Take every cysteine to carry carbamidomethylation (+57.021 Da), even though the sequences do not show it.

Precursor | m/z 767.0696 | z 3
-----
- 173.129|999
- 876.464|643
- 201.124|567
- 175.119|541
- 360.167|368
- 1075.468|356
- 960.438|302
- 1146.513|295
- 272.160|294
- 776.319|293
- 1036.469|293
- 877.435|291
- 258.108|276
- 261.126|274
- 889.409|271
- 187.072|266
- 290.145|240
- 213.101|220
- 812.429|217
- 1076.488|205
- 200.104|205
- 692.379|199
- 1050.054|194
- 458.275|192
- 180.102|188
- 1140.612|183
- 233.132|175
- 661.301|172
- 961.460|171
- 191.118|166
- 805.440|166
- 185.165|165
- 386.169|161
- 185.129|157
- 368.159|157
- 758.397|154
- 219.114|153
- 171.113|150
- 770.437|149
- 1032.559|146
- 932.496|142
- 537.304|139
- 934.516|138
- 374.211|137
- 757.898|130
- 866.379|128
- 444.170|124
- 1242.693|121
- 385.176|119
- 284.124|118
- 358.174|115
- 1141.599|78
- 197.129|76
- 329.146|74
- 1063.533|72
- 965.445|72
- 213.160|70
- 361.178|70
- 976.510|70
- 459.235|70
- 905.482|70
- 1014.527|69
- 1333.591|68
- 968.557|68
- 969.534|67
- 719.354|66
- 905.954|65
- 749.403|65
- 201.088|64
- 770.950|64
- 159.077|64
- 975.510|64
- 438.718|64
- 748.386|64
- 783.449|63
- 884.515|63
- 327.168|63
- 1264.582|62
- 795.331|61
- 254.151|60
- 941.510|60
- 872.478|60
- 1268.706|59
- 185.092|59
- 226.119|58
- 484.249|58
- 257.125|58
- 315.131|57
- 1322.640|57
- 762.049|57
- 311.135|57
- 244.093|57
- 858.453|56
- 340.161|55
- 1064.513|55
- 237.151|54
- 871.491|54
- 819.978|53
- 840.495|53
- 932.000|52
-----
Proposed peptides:
* TVAFEPTGEVKGSNVFVYQVK [90%]
Molecular formula: C106H163N25O32
Precursor mass error: -1.1 ppm
Explained intensity: 24%
Bond coverage: 7 of 20
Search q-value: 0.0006
Source protein: Branched-chain amino acid ABC transporter (FRAAL0725, Q0RSR2)
Residues: 338-358
Protein's organism: Frankia alni
Neutral mass: 2298.187 Da
Order not fixed by the main ion series: T1-V2, F4-E5, P6-V10, G12-V15, F16-V17, Y18-K21
Ion assignments: a2+ = 173.13, y16++ = 876.46, b2+ = 201.12, b3+ = 272.16, y19++ = 1050.05, y10+ = 1140.61, y17-NH3++ = 932.50, y4+ = 537.30, internal-GSNV = 358.17, b11-H2O+ = 1141.60, y18++ = 1014.53, y6+ = 783.45, b3-H2O+ = 254.15, y11+ = 1268.71, y17-H2O++ = 932.00

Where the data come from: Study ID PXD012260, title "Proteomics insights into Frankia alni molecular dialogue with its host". The specimen is from Frankia alni ACN14a. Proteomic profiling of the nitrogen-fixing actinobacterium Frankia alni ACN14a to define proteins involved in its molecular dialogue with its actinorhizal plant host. Conditions of this sample: strain: ACN14a. Digestion was done with trypsin. The instrument in this experiment was Q Exactive.